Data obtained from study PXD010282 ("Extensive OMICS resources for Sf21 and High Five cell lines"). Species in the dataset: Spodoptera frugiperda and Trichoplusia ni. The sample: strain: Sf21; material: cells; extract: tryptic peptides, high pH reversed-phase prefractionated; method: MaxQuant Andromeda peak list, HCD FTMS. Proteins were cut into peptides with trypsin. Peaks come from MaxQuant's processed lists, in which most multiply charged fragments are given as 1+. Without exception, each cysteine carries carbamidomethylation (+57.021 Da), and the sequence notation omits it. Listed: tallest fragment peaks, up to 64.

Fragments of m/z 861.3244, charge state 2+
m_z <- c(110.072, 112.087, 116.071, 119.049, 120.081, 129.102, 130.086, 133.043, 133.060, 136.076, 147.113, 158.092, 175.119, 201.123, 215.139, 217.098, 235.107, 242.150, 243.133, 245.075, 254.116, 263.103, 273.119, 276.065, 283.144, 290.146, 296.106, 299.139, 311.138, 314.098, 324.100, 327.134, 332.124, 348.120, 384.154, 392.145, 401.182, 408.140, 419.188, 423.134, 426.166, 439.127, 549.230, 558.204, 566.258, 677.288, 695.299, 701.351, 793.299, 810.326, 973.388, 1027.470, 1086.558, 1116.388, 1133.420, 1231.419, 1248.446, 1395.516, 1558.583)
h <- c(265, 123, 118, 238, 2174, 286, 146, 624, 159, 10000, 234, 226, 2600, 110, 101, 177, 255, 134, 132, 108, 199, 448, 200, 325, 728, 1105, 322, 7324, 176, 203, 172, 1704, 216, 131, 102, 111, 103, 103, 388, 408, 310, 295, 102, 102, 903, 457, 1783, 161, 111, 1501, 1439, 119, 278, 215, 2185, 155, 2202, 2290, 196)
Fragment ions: 112.087 -> immonium R-NH3, 120.081 -> immonium F, 133.043 -> immonium C(cam), 136.076 -> immonium Y, 158.092 -> y1-NH3+, 175.119 -> y1+, 235.107 -> internal-FD-CO, 245.075 -> internal-DE, 263.103 -> internal-FD, 273.119 -> y2-NH3+, 276.065 -> internal-DC, 283.144 -> internal-YF-CO, 290.146 -> y2+, 296.106 -> internal-CY-CO, 299.139 -> a2+, 311.138 -> internal-YF, 324.100 -> internal-CY, 327.134 -> b2+, 392.145 -> internal-DEF, 401.182 -> y3-H2O+, 408.140 -> internal-YDE, 419.188 -> y3+, 423.134 -> internal-FDC, 426.166 -> internal-YFD, 439.127 -> internal-DCY, 549.230 -> y4-NH3+, 558.204 -> y8-H2O++, 566.258 -> y4+, 677.288 -> y5-H2O+, 695.299 -> y5+, 793.299 -> y6-NH3+, 810.326 -> y6+, 973.388 -> y7+, 1116.388 -> y8-NH3+, 1133.420 -> y8+, 1231.419 -> y9-NH3+, 1248.446 -> y9+, 1395.516 -> y10+, 1558.583 -> y11+
Match: YYFDCYDEFEDR (confidence 99%)
Modified residues: only the fixed ones
Formula: C78H96N16O27S
Monoisotopic mass: 1720.6352 Da
Precursor error: -0.5 ppm
Intensity explained: 93%
Backbone bonds with an ion: 11 of 11
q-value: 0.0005
Species: Spodoptera frugiperda
Precursor neutral mass: 1720.634 Da
Residues whose order the peaks leave open: none